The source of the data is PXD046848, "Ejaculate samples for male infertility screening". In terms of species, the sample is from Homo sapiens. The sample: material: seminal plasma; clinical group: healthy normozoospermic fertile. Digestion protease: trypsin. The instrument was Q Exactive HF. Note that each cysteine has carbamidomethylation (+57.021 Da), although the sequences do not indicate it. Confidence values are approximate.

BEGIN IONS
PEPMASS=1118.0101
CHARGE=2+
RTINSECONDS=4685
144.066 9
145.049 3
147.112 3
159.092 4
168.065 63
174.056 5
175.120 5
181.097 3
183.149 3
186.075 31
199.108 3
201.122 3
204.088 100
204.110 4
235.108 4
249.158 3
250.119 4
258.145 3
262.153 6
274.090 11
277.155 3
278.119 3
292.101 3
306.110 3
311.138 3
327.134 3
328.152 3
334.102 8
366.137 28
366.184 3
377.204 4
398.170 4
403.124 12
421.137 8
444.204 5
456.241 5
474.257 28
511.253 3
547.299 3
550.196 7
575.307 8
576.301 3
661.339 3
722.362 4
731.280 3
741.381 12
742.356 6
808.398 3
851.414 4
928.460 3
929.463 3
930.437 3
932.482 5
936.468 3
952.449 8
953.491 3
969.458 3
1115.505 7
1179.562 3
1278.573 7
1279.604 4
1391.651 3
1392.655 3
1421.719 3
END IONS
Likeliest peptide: DW(diox)SFYLLYYTEFTPTEK - probable, 90%
PTMs: dioxidation on W2 | Molecular formula: C108H143N19O33 | Calculated monoisotopic mass: 2234.0096 Da | Share of listed intensity explained: 27% | Backbone bonds with an ion: 13 of 16 | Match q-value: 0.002 | Order not shown by the fragments: D1-W2, F4-Y5, T15-E16
Fragment matches:
- 147.112: y1+
- 377.204: y3+
- 474.257: y4+
- 575.307: y5+
- 722.362: y6+
- 851.414: y7+
- 952.449: y8+
- 1115.505: y9+
- 1278.573: y10+
- 1391.651: y11+
- 334.102: b2+
- 421.137: b3+
- 731.280: b5+
- 258.145: y2-H2O+
- 456.241: y4-H2O+
- 403.124: b3-H2O+
- 550.196: b4-H2O+
- 306.110: a2+
- 328.152: int(PTE)
- 398.170: int(SFY)
- 511.253: int(SFYL)
- 159.092: imm. W
- 1392.655: y11+ isotope